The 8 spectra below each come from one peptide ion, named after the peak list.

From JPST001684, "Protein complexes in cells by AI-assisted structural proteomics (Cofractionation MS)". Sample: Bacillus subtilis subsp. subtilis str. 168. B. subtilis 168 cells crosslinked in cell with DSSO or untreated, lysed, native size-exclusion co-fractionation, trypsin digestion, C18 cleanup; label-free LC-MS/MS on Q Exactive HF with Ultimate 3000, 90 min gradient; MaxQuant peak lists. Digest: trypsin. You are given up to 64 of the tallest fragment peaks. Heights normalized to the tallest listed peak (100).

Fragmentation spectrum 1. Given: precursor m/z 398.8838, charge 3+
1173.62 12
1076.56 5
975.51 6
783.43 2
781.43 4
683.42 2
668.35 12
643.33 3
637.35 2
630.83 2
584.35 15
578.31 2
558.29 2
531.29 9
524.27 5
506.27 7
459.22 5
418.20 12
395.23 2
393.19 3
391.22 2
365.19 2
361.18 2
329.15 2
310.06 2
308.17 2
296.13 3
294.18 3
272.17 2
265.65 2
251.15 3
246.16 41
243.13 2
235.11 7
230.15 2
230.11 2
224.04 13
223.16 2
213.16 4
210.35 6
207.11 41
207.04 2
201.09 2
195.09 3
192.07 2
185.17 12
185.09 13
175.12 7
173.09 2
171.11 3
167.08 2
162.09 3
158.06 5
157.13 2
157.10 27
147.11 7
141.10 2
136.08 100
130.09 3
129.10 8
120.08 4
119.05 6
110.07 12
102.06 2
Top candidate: TKNDVIETFK
Posterior probability: 90%
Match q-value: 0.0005
Measured neutral mass: 1193.630 Da
Peaks accounted for:
1173.62 12 (unknown)
1076.56 5 (y9-NH3+)
975.51 6 (unknown)
783.43 2 (unknown)
781.43 4 (unknown)
683.42 2 (unknown)
668.35 12 (unknown)
643.33 3 (unknown)
637.35 2 (y5+)
630.83 2 (unknown)
584.35 15 (unknown)
578.31 2 (unknown)
558.29 2 (b5+)
531.29 9 (unknown)
524.27 5 (y4+)
506.27 7 (y4-H2O+)
459.22 5 (b4+)
418.20 12 (unknown)
395.23 2 (y3+)
393.19 3 (unknown)
391.22 2 (unknown)
365.19 2 (unknown)
361.18 2 (unknown)
329.15 2 (unknown)
310.06 2 (unknown)
308.17 2 (unknown)
296.13 3 (unknown)
294.18 3 (y2+)
272.17 2 (unknown)
265.65 2 (unknown)
251.15 3 (unknown)
246.16 41 (unknown)
243.13 2 (unknown)
235.11 7 (unknown)
230.15 2 (b2+)
230.11 2 (b4++)
224.04 13 (unknown)
223.16 2 (unknown)
213.16 4 (unknown)
210.35 6 (unknown)
207.11 41 (unknown)
207.04 2 (unknown)
201.09 2 (unknown)
195.09 3 (unknown)
192.07 2 (unknown)
185.17 12 (unknown)
185.09 13 (unknown)
175.12 7 (unknown)
173.09 2 (unknown)
171.11 3 (unknown)
167.08 2 (unknown)
162.09 3 (unknown)
158.06 5 (unknown)
157.13 2 (unknown)
157.10 27 (unknown)
147.11 7 (y1+)
141.10 2 (unknown)
136.08 100 (unknown)
130.09 3 (y1-NH3+)
129.10 8 (y1-H2O+)
120.08 4 (immonium F)
119.05 6 (unknown)
110.07 12 (unknown)
102.06 2 (immonium E)

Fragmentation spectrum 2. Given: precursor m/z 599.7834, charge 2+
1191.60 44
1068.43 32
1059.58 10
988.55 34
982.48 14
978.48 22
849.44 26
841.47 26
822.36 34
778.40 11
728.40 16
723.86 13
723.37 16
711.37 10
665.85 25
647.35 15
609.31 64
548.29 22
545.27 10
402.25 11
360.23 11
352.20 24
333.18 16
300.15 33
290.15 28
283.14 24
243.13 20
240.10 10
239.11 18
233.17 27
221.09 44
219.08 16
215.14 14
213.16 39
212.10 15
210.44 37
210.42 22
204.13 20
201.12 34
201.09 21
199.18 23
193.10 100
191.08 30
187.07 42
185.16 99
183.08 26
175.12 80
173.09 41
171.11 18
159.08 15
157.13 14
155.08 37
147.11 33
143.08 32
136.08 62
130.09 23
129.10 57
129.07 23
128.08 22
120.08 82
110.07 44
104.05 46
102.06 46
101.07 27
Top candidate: GYEAMVELMR
Posterior probability: 99%
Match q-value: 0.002
Measured neutral mass: 1197.552 Da
Peaks accounted for:
1191.60 44 (unknown)
1068.43 32 (unknown)
1059.58 10 (unknown)
988.55 34 (unknown)
982.48 14 (unknown)
978.48 22 (y8+)
849.44 26 (y7+)
841.47 26 (unknown)
822.36 34 (unknown)
778.40 11 (y6+)
728.40 16 (unknown)
723.86 13 (unknown)
723.37 16 (unknown)
711.37 10 (unknown)
665.85 25 (unknown)
647.35 15 (y5+)
609.31 64 (unknown)
548.29 22 (y4+)
545.27 10 (unknown)
402.25 11 (unknown)
360.23 11 (unknown)
352.20 24 (unknown)
333.18 16 (unknown)
300.15 33 (unknown)
290.15 28 (unknown)
283.14 24 (unknown)
243.13 20 (unknown)
240.10 10 (unknown)
239.11 18 (unknown)
233.17 27 (unknown)
221.09 44 (b2+)
219.08 16 (unknown)
215.14 14 (unknown)
213.16 39 (unknown)
212.10 15 (unknown)
210.44 37 (unknown)
210.42 22 (unknown)
204.13 20 (unknown)
201.12 34 (unknown)
201.09 21 (unknown)
199.18 23 (unknown)
193.10 100 (a2+)
191.08 30 (unknown)
187.07 42 (unknown)
185.16 99 (unknown)
183.08 26 (unknown)
175.12 80 (y1+)
173.09 41 (unknown)
171.11 18 (unknown)
159.08 15 (unknown)
157.13 14 (unknown)
155.08 37 (unknown)
147.11 33 (unknown)
143.08 32 (unknown)
136.08 62 (immonium Y)
130.09 23 (unknown)
129.10 57 (unknown)
129.07 23 (unknown)
128.08 22 (unknown)
120.08 82 (unknown)
110.07 44 (unknown)
104.05 46 (immonium M)
102.06 46 (immonium E)
101.07 27 (unknown)

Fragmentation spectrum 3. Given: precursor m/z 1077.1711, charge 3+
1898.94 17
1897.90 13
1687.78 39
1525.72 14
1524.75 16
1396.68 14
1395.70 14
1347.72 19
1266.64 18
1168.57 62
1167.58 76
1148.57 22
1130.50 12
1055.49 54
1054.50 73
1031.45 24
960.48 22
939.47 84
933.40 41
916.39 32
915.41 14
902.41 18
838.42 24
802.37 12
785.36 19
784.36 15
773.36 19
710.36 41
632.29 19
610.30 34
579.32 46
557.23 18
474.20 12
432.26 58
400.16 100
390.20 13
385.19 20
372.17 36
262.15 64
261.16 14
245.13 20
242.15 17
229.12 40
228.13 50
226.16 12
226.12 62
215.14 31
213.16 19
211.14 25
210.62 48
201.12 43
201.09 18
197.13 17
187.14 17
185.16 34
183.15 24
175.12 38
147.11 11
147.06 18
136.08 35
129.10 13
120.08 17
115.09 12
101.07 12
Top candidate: VQMDNLTMPQC[+71.0371]PLYEEVLDTQMFGLSR
Posterior probability: 90%
Measured neutral mass: 3228.491 Da
Peaks accounted for:
1898.94 17 (unknown)
1897.90 13 (y16+)
1687.78 39 (y14+)
1525.72 14 (unknown)
1524.75 16 (y13+)
1396.68 14 (unknown)
1395.70 14 (y12+)
1347.72 19 (unknown)
1266.64 18 (y11+)
1168.57 62 (unknown)
1167.58 76 (y10+)
1148.57 22 (unknown)
1130.50 12 (unknown)
1055.49 54 (unknown)
1054.50 73 (y9+)
1031.45 24 (unknown)
960.48 22 (unknown)
939.47 84 (y8+)
933.40 41 (b8+)
916.39 32 (b8-NH3+)
915.41 14 (b8-H2O+)
902.41 18 (unknown)
838.42 24 (y7+)
802.37 12 (b7+)
785.36 19 (b7-NH3+)
784.36 15 (b7-H2O+)
773.36 19 (int. PQC[+71.0371]PLY)
710.36 41 (y6+)
632.29 19 (int. PLYEE)
610.30 34 (int. PQC[+71.0371]PL)
579.32 46 (y5+)
557.23 18 (unknown)
474.20 12 (b4+)
432.26 58 (y4+)
400.16 100 (int. PQC[+71.0371])
390.20 13 (unknown)
385.19 20 (int. C[+71.0371]PL)
372.17 36 (unknown)
262.15 64 (y2+)
261.16 14 (unknown)
245.13 20 (y2-NH3+)
242.15 17 (unknown)
229.12 40 (int. EV)
228.13 50 (b2+)
226.16 12 (unknown)
226.12 62 (int. PQ)
215.14 31 (int. LT)
213.16 19 (int. VL)
211.14 25 (int. PL)
210.62 48 (unknown)
201.12 43 (int. LS)
201.09 18 (unknown)
197.13 17 (int. LT-H2O)
187.14 17 (int. LT-CO)
185.16 34 (int. VL-CO)
183.15 24 (int. PL-CO)
175.12 38 (y1+)
147.11 11 (unknown)
147.06 18 (unknown)
136.08 35 (immonium Y)
129.10 13 (unknown)
120.08 17 (immonium F)
115.09 12 (unknown)
101.07 12 (immonium Q)

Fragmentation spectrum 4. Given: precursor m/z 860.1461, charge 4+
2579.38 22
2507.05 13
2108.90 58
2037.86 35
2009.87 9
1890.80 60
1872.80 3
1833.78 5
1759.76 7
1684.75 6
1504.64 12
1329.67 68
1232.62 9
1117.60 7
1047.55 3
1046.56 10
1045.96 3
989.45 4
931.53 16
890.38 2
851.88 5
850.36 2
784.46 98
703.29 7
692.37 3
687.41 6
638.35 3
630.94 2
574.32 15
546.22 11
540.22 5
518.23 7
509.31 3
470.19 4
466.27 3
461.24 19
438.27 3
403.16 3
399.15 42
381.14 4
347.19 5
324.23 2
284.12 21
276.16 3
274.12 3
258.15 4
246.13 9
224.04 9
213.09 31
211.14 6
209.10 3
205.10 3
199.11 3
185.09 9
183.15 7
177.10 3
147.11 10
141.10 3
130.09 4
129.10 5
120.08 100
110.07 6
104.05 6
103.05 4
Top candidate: C[+71.0371]VEHYFKHEEMPTMGFAPDADFPIINAEK
Posterior probability: 90%
Measured neutral mass: 3436.555 Da
Peaks accounted for:
2579.38 22 (unknown)
2507.05 13 (b21+)
2108.90 58 (b17+)
2037.86 35 (b16+)
2009.87 9 (a16+)
1890.80 60 (b15+)
1872.80 3 (b15-H2O+)
1833.78 5 (b14+)
1759.76 7 (unknown)
1684.75 6 (unknown)
1504.64 12 (b11+)
1329.67 68 (y12+)
1232.62 9 (y11+)
1117.60 7 (y10+)
1047.55 3 (unknown)
1046.56 10 (y9+)
1045.96 3 (b17-H2O++)
989.45 4 (unknown)
931.53 16 (y8+)
890.38 2 (unknown)
851.88 5 (b13++)
850.36 2 (b6+)
784.46 98 (y7+)
703.29 7 (b5+)
692.37 3 (unknown)
687.41 6 (y6+)
638.35 3 (int. PIINAE)
630.94 2 (b15+++)
574.32 15 (y5+)
546.22 11 (int. PDADF)
540.22 5 (b4+)
518.23 7 (unknown)
509.31 3 (int. PIINA)
470.19 4 (unknown)
466.27 3 (y8++)
461.24 19 (y4+)
438.27 3 (int. PIIN)
403.16 3 (b3+)
399.15 42 (int. PDAD)
381.14 4 (unknown)
347.19 5 (y3+)
324.23 2 (int. PII)
284.12 21 (int. APD)
276.16 3 (y2+)
274.12 3 (b2+)
258.15 4 (y2-H2O+)
246.13 9 (a2+)
224.04 9 (unknown)
213.09 31 (int. PD)
211.14 6 (int. PI)
209.10 3 (unknown)
205.10 3 (int. GF)
199.11 3 (int. PT)
185.09 9 (int. PD-CO)
183.15 7 (int. PI-CO)
177.10 3 (int. GF-CO)
147.11 10 (y1+)
141.10 3 (unknown)
130.09 4 (y1-NH3+)
129.10 5 (y1-H2O+)
120.08 100 (immonium F)
110.07 6 (immonium H)
104.05 6 (immonium M)
103.05 4 (unknown)

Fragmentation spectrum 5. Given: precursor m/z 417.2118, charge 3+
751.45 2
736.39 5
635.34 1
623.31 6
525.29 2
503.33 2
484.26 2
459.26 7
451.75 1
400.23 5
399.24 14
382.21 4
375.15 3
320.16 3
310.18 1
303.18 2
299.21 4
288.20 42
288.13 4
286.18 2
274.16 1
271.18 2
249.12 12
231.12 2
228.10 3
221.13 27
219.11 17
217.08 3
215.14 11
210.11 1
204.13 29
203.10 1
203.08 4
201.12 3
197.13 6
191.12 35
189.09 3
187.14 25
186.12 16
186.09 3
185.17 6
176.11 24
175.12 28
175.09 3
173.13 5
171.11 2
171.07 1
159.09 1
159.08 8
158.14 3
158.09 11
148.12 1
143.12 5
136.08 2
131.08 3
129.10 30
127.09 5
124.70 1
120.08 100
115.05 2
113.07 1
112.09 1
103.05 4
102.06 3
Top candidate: TIAMASTDGVQR
Posterior probability: 90%
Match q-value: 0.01
Measured neutral mass: 1248.614 Da
Peaks accounted for:
751.45 2 (unknown)
736.39 5 (unknown)
635.34 1 (unknown)
623.31 6 (unknown)
525.29 2 (unknown)
503.33 2 (unknown)
484.26 2 (unknown)
459.26 7 (unknown)
451.75 1 (unknown)
400.23 5 (unknown)
399.24 14 (unknown)
382.21 4 (unknown)
375.15 3 (unknown)
320.16 3 (unknown)
310.18 1 (unknown)
303.18 2 (y2+)
299.21 4 (unknown)
288.20 42 (unknown)
288.13 4 (unknown)
286.18 2 (b3+)
274.16 1 (unknown)
271.18 2 (unknown)
249.12 12 (unknown)
231.12 2 (unknown)
228.10 3 (unknown)
221.13 27 (unknown)
219.11 17 (unknown)
217.08 3 (unknown)
215.14 11 (b2+)
210.11 1 (unknown)
204.13 29 (unknown)
203.10 1 (unknown)
203.08 4 (unknown)
201.12 3 (unknown)
197.13 6 (b2-H2O+)
191.12 35 (unknown)
189.09 3 (unknown)
187.14 25 (a2+)
186.12 16 (unknown)
186.09 3 (unknown)
185.17 6 (unknown)
176.11 24 (unknown)
175.12 28 (y1+)
175.09 3 (unknown)
173.13 5 (unknown)
171.11 2 (unknown)
171.07 1 (unknown)
159.09 1 (unknown)
159.08 8 (unknown)
158.14 3 (unknown)
158.09 11 (y1-NH3+)
148.12 1 (unknown)
143.12 5 (unknown)
136.08 2 (unknown)
131.08 3 (unknown)
129.10 30 (unknown)
127.09 5 (unknown)
124.70 1 (unknown)
120.08 100 (unknown)
115.05 2 (unknown)
113.07 1 (unknown)
112.09 1 (immonium R-NH3)
103.05 4 (unknown)
102.06 3 (unknown)

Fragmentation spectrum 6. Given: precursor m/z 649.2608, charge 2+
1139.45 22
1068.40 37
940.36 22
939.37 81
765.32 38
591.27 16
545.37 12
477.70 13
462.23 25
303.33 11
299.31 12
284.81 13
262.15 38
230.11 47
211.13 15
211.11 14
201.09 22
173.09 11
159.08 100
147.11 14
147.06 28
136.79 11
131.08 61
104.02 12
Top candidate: SAAEC[+71.0371]C[+71.0371]EAESR
Posterior probability: 90%
Measured neutral mass: 1296.507 Da
Peaks accounted for:
1139.45 22 (y9+)
1068.40 37 (y8+)
940.36 22 (unknown)
939.37 81 (y7+)
765.32 38 (y6+)
591.27 16 (y5+)
545.37 12 (unknown)
477.70 13 (unknown)
462.23 25 (y4+)
303.33 11 (unknown)
299.31 12 (unknown)
284.81 13 (unknown)
262.15 38 (y2+)
230.11 47 (b3+)
211.13 15 (unknown)
211.11 14 (unknown)
201.09 22 (int. AE)
173.09 11 (int. AE-CO)
159.08 100 (b2+)
147.11 14 (unknown)
147.06 28 (unknown)
136.79 11 (unknown)
131.08 61 (a2+)
104.02 12 (unknown)

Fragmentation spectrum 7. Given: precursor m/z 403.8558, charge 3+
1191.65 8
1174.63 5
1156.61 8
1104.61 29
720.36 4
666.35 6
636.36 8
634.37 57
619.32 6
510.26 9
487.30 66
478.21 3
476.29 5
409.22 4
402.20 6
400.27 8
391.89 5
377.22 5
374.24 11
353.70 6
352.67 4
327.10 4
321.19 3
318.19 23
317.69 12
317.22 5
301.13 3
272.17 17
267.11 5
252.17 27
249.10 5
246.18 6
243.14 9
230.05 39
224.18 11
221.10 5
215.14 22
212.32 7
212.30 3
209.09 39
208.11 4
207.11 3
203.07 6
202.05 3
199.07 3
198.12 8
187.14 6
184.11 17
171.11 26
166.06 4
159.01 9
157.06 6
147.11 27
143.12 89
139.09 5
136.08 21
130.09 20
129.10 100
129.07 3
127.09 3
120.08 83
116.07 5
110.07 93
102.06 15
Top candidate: NEYHYEGGIK
Posterior probability: 98%
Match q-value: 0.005
Measured neutral mass: 1208.546 Da
Peaks accounted for:
1191.65 8 (unknown)
1174.63 5 (unknown)
1156.61 8 (unknown)
1104.61 29 (unknown)
720.36 4 (unknown)
666.35 6 (y6+)
636.36 8 (unknown)
634.37 57 (unknown)
619.32 6 (unknown)
510.26 9 (unknown)
487.30 66 (unknown)
478.21 3 (unknown)
476.29 5 (unknown)
409.22 4 (unknown)
402.20 6 (y7++)
400.27 8 (unknown)
391.89 5 (unknown)
377.22 5 (unknown)
374.24 11 (y4+)
353.70 6 (unknown)
352.67 4 (unknown)
327.10 4 (unknown)
321.19 3 (unknown)
318.19 23 (unknown)
317.69 12 (unknown)
317.22 5 (y3+)
301.13 3 (unknown)
272.17 17 (unknown)
267.11 5 (unknown)
252.17 27 (unknown)
249.10 5 (unknown)
246.18 6 (unknown)
243.14 9 (y5-H2O++)
230.05 39 (unknown)
224.18 11 (unknown)
221.10 5 (unknown)
215.14 22 (unknown)
212.32 7 (unknown)
212.30 3 (unknown)
209.09 39 (unknown)
208.11 4 (unknown)
207.11 3 (unknown)
203.07 6 (unknown)
202.05 3 (unknown)
199.07 3 (unknown)
198.12 8 (unknown)
187.14 6 (unknown)
184.11 17 (unknown)
171.11 26 (unknown)
166.06 4 (unknown)
159.01 9 (unknown)
157.06 6 (unknown)
147.11 27 (y1+)
143.12 89 (unknown)
139.09 5 (unknown)
136.08 21 (immonium Y)
130.09 20 (y1-NH3+)
129.10 100 (y1-H2O+)
129.07 3 (unknown)
127.09 3 (unknown)
120.08 83 (unknown)
116.07 5 (unknown)
110.07 93 (immonium H)
102.06 15 (immonium E)

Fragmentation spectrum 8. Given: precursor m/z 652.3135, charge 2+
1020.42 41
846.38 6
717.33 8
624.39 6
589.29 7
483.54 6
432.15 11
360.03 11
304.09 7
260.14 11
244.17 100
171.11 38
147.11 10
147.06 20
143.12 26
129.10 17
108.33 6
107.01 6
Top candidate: VAIC[+71.0371]EQTEDPK
Posterior probability: 90%
Measured neutral mass: 1302.612 Da
Peaks accounted for:
1020.42 41 (y8+)
846.38 6 (y7+)
717.33 8 (y6+)
624.39 6 (unknown)
589.29 7 (y5+)
483.54 6 (unknown)
432.15 11 (int. C[+71.0371]EQ)
360.03 11 (unknown)
304.09 7 (int. C[+71.0371]E)
260.14 11 (unknown)
244.17 100 (y2+)
171.11 38 (b2+)
147.11 10 (y1+)
147.06 20 (unknown)
143.12 26 (a2+)
129.10 17 (y1-H2O+)
108.33 6 (unknown)
107.01 6 (unknown)